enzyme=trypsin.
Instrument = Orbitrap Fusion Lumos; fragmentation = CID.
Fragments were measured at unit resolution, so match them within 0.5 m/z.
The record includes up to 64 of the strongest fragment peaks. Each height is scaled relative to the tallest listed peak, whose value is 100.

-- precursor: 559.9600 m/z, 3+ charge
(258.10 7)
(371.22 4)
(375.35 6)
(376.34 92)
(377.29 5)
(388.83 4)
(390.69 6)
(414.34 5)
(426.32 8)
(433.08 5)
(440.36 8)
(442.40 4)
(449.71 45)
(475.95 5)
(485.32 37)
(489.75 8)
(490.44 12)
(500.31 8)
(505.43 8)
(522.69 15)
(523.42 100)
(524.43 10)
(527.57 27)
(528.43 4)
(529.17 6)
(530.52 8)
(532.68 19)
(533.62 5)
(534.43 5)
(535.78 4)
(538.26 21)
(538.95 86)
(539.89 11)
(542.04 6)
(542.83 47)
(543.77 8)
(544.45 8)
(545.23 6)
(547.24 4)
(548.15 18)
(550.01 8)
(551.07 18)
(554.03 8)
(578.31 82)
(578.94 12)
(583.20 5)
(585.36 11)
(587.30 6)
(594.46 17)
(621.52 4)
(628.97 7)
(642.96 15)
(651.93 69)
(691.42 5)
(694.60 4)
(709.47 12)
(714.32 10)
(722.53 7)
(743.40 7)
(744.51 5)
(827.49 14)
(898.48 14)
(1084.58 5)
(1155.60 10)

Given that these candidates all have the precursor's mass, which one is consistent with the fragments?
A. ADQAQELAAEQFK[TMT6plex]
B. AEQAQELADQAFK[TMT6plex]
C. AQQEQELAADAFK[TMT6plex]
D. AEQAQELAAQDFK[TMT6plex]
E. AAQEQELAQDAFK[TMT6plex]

Option C. Matched fragment ions of the b and y series: 9 for A, 7 for B, 13 for C, 4 for D and 7 for E.

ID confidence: 0.99
Identified fragments: 376.34 is y1; 377.29 is y1 isotope; 414.34 is b7++; 426.32 is y6++; 449.71 is b8++; 485.32 is b9++; 505.43 is y2-H2O; 523.42 is y2; 524.43 is y2 isotope; 542.83 is b10++; 554.03 is precursor-H2O+++; 578.31 is b11++; 585.36 is b5; 594.46 is y3; 642.96 is b12-H2O++; 651.93 is b12++; 691.42 is y4-H2O; 709.47 is y4; 714.32 is b6; 827.49 is b7; 898.48 is b8; 1084.58 is b10; 1155.60 is b11